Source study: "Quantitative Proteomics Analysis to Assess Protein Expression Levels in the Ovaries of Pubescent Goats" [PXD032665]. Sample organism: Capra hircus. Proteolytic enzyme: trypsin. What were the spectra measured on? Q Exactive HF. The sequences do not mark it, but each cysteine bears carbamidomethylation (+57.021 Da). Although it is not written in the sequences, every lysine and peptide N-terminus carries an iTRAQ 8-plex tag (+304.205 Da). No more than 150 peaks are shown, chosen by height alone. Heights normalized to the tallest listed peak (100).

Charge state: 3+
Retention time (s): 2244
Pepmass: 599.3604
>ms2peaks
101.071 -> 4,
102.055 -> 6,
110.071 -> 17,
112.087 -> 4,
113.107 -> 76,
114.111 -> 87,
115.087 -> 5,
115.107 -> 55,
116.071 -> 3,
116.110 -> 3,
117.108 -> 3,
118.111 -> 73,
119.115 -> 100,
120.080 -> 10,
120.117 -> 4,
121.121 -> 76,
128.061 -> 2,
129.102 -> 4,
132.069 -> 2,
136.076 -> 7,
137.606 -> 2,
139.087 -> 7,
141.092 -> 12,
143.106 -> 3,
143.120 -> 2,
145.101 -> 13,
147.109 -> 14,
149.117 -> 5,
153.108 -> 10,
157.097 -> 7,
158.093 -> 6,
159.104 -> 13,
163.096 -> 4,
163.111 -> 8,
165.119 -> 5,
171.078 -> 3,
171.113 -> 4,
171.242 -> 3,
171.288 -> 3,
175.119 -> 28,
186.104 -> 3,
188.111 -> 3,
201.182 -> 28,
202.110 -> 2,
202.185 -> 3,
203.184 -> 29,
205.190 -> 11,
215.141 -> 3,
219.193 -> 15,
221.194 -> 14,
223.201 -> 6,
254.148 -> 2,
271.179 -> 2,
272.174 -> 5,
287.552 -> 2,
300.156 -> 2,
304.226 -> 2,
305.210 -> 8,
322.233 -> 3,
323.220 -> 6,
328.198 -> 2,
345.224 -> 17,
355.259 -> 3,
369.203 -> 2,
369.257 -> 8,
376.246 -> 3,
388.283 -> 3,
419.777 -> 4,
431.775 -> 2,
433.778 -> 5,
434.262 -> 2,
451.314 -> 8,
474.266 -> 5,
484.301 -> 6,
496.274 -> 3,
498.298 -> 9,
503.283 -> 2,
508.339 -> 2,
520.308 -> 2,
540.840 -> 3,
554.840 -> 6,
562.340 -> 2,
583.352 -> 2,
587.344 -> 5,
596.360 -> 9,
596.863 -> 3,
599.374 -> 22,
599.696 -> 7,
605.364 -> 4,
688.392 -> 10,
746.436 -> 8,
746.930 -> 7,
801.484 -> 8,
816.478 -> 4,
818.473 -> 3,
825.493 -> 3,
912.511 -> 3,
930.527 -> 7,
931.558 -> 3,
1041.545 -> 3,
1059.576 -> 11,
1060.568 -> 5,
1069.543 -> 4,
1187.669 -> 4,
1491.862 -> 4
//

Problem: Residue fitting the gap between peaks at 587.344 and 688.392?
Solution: It works out to 101.048, which fits threonine (T) (residue mass 101.048).

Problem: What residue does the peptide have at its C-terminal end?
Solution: R = arginine.

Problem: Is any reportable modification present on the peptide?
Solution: No modifications to list.

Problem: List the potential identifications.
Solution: KEELTLEGIR (0.99)

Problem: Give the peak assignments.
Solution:
immonium E: 102.055
immonium R-NH3: 112.087
tag reporter: 113.107
tag reporter: 114.111
tag reporter: 115.107
tag reporter: 116.110
tag reporter: 117.108
tag reporter: 118.111
tag reporter: 119.115
tag reporter: 120.117
tag reporter: 121.121
y1-NH3: 158.093
y1: 175.119
y2-NH3: 271.179
whole tag: 305.210
y3-NH3: 328.198
y3: 345.224
b1^2+: 369.257
b2^2+: 433.778
y4: 474.266
b3^2+: 498.298
b4^2+: 554.840
y5: 587.344
b5-H2O^2+: 596.360
b5-H2O^2+ M+1: 596.863
b5^2+: 605.364
y6: 688.392
b8-NH3^2+: 746.436
y7: 801.484
y8-H2O: 912.511
y8: 930.527
y9-H2O: 1041.545
y9: 1059.576
b8-NH3: 1491.862

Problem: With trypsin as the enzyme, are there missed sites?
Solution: 1: after K1.

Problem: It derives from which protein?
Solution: RNA helicase (EIF4A1, A0A452FLQ8), residues 238 to 247.

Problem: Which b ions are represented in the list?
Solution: b1, b2, b3, b4 and b5.

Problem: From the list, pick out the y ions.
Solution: y1, y3, y4, y5, y6, y7, y8 and y9.